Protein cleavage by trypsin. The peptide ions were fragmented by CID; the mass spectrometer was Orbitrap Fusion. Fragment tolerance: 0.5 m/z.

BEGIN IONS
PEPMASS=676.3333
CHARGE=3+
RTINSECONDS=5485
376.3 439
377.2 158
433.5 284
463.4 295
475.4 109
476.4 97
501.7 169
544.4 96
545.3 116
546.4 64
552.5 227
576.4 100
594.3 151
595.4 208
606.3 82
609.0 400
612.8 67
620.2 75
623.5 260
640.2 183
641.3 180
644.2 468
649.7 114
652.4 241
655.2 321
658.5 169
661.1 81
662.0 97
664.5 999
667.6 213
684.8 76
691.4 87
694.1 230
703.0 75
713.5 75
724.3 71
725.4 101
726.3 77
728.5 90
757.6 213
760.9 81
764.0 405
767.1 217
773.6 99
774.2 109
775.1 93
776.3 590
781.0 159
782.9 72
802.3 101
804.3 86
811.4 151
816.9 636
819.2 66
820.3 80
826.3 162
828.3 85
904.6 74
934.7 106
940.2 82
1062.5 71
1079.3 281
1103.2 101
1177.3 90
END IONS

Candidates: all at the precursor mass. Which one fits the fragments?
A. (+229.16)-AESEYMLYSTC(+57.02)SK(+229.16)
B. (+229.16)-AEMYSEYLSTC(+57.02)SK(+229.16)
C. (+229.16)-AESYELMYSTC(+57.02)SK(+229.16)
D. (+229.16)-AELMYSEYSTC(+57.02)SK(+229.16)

The answer is B, (+229.16)-AEMYSEYLSTC(+57.02)SK(+229.16). Tally of matched b and y ions: 8 for A, 10 for B, 5 for C and 8 for D.

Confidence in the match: confident
Assignments: 376.3 (y1), 463.4 (y2), 623.5 (y3), 544.4 (y7(2+)), 552.5 (b7(2+)), 703.0 (b10(2+)), 782.9 (b11(2+)), 826.3 (b12(2+)), 606.3 (y3-NH3), 694.1 (b10-H2O(2+)), 609.0 (y8(2+) or b8(2+)), 652.4 (y9(2+) or b9(2+)), 811.4 (y5 or b5), 377.2 (y1+i)